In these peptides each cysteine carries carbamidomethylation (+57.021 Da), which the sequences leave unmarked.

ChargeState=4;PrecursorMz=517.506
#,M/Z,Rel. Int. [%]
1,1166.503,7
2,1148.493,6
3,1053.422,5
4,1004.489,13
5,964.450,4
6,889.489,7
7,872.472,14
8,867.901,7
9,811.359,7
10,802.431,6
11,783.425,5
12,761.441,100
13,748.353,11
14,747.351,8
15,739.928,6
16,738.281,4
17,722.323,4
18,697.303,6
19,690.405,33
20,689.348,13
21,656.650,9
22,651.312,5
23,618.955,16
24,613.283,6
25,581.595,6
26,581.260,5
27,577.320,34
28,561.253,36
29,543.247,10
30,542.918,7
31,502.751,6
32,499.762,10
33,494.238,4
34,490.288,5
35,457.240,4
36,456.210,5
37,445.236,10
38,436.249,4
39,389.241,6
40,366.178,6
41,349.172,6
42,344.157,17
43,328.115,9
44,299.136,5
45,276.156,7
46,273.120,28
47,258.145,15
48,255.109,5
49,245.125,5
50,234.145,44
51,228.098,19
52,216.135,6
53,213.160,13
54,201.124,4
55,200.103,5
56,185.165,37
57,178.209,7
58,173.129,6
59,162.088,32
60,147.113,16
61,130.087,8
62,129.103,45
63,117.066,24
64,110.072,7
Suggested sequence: VLLDHQNNEN[Deamidated]SIKPDDSK
ID confidence: 95%
Modifications: deamidation on N10 | Theoretical neutral mass: 2065.9916 Da | Share of listed intensity explained: 41% | Precursor neutral mass: 2065.995 Da
Assignments: y1 147.113; y2 234.145; y3 349.172; y5 561.253; y6 689.348; y7 802.431; y8++ 445.236; y9 1004.489; y9++ 502.751; y14+++ 542.918; y15+++ 581.260; y16+++ 618.955; y17+++ 656.650; b2 213.160; y1-H2O 129.103; y1-NH3 130.087; y2-H2O 216.135; y5-H2O 543.247; y9-NH3++ 494.238; a2 185.165; int PDD 328.115; int LDH 366.178; int KPDD 456.210; immonium H 110.072; y15+++ isotope 581.595

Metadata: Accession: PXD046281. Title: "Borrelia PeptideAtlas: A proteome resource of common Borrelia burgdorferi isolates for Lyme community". organism=Borreliella burgdorferi. Sample details: run type: fraction series; strain: B31-5A4; extract: total proteome, high pH reversed-phase fractionation; fraction: fraction 7.